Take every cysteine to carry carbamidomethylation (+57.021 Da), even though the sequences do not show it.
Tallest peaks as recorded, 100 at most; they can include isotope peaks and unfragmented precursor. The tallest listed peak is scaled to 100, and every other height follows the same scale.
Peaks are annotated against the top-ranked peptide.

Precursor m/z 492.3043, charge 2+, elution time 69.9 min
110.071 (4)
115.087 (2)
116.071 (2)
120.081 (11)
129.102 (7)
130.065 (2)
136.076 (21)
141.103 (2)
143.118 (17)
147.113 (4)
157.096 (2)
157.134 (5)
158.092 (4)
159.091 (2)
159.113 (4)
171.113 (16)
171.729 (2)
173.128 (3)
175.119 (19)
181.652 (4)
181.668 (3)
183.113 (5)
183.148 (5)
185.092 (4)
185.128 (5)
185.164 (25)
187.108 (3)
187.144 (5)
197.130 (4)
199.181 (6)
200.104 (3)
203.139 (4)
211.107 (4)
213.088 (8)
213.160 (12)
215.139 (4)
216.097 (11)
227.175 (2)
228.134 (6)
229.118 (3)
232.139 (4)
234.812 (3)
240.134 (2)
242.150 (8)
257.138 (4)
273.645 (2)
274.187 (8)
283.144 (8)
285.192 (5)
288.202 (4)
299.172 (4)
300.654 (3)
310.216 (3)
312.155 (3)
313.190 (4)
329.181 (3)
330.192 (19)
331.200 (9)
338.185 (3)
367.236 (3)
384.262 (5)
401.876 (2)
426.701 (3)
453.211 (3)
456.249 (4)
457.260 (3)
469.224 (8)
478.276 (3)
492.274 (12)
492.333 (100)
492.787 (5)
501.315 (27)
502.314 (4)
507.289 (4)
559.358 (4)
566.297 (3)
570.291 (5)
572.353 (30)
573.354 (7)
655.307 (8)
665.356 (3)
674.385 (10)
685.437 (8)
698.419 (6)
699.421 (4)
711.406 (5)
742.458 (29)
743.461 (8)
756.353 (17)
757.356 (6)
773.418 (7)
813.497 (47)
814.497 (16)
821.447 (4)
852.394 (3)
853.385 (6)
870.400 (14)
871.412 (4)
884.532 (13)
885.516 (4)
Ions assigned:
y1 +R 175.119
y2 +V 274.187
y5 +GLG 501.315
y6 +A 572.353
y7 +L 685.437
y8 +G 742.458
y9 +A 813.497
y10 +A 884.532
b2 +VA 171.113
b3 +A 242.150
b4 +G 299.172
y1-17 158.092
a2 143.118
internal AAG 200.104
internal GLG 228.134
y5 M+1 502.314
y6 M+1 573.354
y8 M+1 743.461
y9 M+1 814.497
Top hit: VAAGLAGLGVR, probability 99%
Formula: C43H78N14O12 | Precursor error: +1.7 ppm | Explained intensity: 34% | Bonds covered: 8 of 10 | Species: Mycobacterium tuberculosis | Measured neutral mass: 982.594 Da

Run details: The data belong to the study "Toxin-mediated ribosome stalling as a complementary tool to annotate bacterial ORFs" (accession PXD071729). The analysed material came from Mycobacterium tuberculosis H37Rv. Proteolytic enzyme: trypsin. Acquisition was done on Orbitrap Eclipse.